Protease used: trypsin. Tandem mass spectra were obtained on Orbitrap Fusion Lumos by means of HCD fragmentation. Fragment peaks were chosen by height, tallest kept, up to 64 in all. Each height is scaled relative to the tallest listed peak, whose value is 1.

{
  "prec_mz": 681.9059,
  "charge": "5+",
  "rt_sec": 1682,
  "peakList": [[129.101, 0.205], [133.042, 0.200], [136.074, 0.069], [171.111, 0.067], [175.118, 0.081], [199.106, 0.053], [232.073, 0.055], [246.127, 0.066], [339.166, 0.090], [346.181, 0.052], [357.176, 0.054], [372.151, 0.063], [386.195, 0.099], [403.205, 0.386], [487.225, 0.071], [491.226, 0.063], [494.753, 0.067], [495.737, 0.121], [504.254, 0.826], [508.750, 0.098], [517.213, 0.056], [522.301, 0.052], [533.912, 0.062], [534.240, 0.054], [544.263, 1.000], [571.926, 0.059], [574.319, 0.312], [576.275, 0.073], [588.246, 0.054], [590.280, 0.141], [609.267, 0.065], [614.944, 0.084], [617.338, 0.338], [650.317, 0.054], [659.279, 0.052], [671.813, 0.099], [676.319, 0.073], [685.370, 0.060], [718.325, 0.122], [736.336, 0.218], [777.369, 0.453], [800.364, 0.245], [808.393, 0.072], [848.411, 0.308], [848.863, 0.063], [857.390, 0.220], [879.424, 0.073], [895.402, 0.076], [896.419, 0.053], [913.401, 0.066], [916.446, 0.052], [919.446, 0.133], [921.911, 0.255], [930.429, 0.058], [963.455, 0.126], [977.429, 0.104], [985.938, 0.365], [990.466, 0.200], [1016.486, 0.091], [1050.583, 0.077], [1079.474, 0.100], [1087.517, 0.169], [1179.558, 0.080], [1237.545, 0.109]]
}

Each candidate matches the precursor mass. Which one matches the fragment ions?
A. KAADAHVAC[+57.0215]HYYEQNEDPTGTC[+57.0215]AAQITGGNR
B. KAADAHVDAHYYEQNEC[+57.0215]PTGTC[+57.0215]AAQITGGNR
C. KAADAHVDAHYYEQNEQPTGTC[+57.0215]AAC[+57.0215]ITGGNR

It is C, KAADAHVDAHYYEQNEQPTGTC[+57.0215]AAC[+57.0215]ITGGNR. b and y ions matched: 5 for A, 20 for B and 26 for C.

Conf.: firm
Peak assignments:
  504.254 y5
  777.369 y7
  403.205 y4
  985.938 b17^2
  617.338 y6
  848.411 y8
  921.911 b16^2
  800.364 b14^2
  857.390 b15^2
  736.336 b13^2
  133.042 C(cam) immonium
  590.280 b11^2
  919.446 y9
  718.325 y14^2
  1237.545 y12
  977.429 b17-NH3^2
  1079.474 y10
  671.813 b12^2
  508.750 b10^2
  1016.486 b10
  614.944 b16^3
  175.118 y1
  1179.558 b11
  808.393 b8
  487.225 y5-NH3
  136.074 Y immonium
  171.111 PT-CO internal
  913.401 b16-NH3^2
  491.226 b13^3
  372.151 EQN internal
  533.912 b14^3
  571.926 b15^3
  232.073 C[+57.0215]A internal
  357.176 PTGT internal
  588.246 PTGTC[+57.0215]A internal
  199.106 PT internal
  346.181 y3